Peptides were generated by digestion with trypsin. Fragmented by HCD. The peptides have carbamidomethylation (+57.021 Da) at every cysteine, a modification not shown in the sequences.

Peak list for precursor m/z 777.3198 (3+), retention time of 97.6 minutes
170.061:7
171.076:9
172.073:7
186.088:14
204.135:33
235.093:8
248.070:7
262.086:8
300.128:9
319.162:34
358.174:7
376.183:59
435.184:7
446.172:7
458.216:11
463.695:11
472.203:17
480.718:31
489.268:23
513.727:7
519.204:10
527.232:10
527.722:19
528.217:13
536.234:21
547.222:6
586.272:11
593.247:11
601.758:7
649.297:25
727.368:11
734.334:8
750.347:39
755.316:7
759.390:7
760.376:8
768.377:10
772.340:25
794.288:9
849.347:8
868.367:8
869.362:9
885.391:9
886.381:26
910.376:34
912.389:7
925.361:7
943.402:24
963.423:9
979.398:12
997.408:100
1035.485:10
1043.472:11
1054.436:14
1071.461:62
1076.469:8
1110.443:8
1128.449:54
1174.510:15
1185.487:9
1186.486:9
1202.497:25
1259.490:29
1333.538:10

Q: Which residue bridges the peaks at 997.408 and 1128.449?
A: Gap of 131.041 observed, consistent with residue mass 131.040 for methionine (M).

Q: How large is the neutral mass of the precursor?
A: Neutral mass = 3 × (m/z − 1.00728) = 2328.938 Da.

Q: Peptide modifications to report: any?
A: Yes (deamidation on N18).

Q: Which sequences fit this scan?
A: WDRQGENGQMMSCTCLGN[+0.9840]GK
Confidence: very strong

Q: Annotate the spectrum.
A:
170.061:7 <?>
171.076:9 <?>
172.073:7 <internal NG>
186.088:14 <internal QG>
204.135:33 <y2>
235.093:8 <?>
248.070:7 <internal SC>
262.086:8 <internal CT>
300.128:9 <internal NGQ>
319.162:34 <y3>
358.174:7 <y4-H2O>
376.183:59 <y4>
435.184:7 <b7-NH3++>
446.172:7 <internal CLGN[+0.9840]>
458.216:11 <b3>
463.695:11 <b8-NH3++>
472.203:17 <b8++>
480.718:31 <?>
489.268:23 <y5>
513.727:7 <?>
519.204:10 <?>
527.232:10 <b9-H2O++>
527.722:19 <b9-NH3++>
528.217:13 <?>
536.234:21 <b9++>
547.222:6 <?>
586.272:11 <b4>
593.247:11 <b10-NH3++>
601.758:7 <b10++>
649.297:25 <y6>
727.368:11 <?>
734.334:8 <?>
750.347:39 <y7>
755.316:7 <b6-NH3>
759.390:7 <?>
760.376:8 <?>
768.377:10 <?>
772.340:25 <b6>
794.288:9 <?>
849.347:8 <?>
868.367:8 <b7-H2O>
869.362:9 <b7-NH3>
885.391:9 <?>
886.381:26 <b7>
910.376:34 <y8>
912.389:7 <?>
925.361:7 <?>
943.402:24 <b8>
963.423:9 <?>
979.398:12 <y9-H2O>
997.408:100 <y9>
1035.485:10 <?>
1043.472:11 <a9>
1054.436:14 <b9-NH3>
1071.461:62 <b9>
1076.469:8 <?>
1110.443:8 <y10-H2O>
1128.449:54 <y10>
1174.510:15 <a10>
1185.487:9 <?>
1186.486:9 <?>
1202.497:25 <b10>
1259.490:29 <y11>
1333.538:10 <b11>

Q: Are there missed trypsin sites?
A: It contains 1, located after R3.